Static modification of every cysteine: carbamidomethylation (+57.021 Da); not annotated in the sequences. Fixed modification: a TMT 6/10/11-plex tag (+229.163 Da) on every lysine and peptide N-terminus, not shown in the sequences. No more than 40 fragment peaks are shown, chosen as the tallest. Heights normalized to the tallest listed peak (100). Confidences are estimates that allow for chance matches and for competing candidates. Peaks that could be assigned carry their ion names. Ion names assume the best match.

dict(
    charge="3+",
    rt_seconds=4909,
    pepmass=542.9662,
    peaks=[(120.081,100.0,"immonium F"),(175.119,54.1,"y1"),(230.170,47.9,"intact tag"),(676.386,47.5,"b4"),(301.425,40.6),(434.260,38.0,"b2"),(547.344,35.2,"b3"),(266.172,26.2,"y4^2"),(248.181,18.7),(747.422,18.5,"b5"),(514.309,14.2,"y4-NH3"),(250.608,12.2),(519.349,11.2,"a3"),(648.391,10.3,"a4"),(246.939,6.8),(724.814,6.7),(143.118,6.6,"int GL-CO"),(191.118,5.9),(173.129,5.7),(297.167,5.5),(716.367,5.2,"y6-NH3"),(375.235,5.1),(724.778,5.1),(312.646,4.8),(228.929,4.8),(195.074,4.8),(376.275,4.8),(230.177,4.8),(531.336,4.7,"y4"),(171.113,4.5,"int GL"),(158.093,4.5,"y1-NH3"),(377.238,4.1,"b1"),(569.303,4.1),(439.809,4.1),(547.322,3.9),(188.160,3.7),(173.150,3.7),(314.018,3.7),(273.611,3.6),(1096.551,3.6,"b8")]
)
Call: FGLEAFSDSLRR
Est. probability: 0.99
Mods: only the fixed ones | Formula: C70[13C]4H116N19[15N]O21 | Explained intensity: 73% | Bonds covered: 7 of 11 | From protein: Retinol dehydrogenase 5 (Rdh5, O55240) | Protein positions: 180-191 | Taxon: Mus musculus | Measured neutral mass: 1625.877 Da | Order taken from the database: F6-D8, S9-R11

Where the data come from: Origin (species): Mus musculus. Sample conditions: run type: fraction series; material: hippocampus; time: 12 months of age; extract: RIPA-insoluble fraction (8 M urea, 2% SDS); tmt mix: wild type and N40K transgenic; fraction: 29. Peptides were produced with trypsin as the protease. Precursors were fragmented using HCD; instrument: Q Exactive HF.